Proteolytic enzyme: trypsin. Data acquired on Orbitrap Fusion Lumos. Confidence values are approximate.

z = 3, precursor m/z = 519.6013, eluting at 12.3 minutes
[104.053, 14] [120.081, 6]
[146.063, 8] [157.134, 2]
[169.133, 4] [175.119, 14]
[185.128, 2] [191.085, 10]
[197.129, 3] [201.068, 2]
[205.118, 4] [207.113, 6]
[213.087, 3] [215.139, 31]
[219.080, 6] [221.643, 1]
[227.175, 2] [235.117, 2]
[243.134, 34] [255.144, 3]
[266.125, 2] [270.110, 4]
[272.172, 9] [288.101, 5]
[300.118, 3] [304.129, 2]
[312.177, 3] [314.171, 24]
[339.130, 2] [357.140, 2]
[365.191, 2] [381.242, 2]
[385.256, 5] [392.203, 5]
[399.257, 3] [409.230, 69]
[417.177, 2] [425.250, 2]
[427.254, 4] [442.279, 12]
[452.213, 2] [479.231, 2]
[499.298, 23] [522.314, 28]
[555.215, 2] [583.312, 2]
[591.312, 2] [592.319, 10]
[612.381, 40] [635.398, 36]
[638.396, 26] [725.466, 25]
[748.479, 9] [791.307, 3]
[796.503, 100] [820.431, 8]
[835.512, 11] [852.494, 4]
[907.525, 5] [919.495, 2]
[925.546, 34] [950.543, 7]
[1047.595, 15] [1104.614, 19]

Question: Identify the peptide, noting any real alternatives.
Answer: MSSFGPDSLLLPHR - high, 99%

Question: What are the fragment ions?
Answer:
104.053: immonium M
120.081: immonium F
175.119: y1
191.085: a2
201.068: b2-H2O
205.118: y3++
219.080: b2
270.110: int(GPD)
288.101: b3-H2O
300.118: int(PDS)
312.177: y2
357.140: int(GPDS)
392.203: y3-NH3
409.230: y3
417.177: int(FGPD)
522.314: y4
635.398: y5
748.479: y6
791.307: b8-H2O
835.512: y7
950.543: y8
1047.595: y9
1104.614: y10

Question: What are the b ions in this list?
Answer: b2.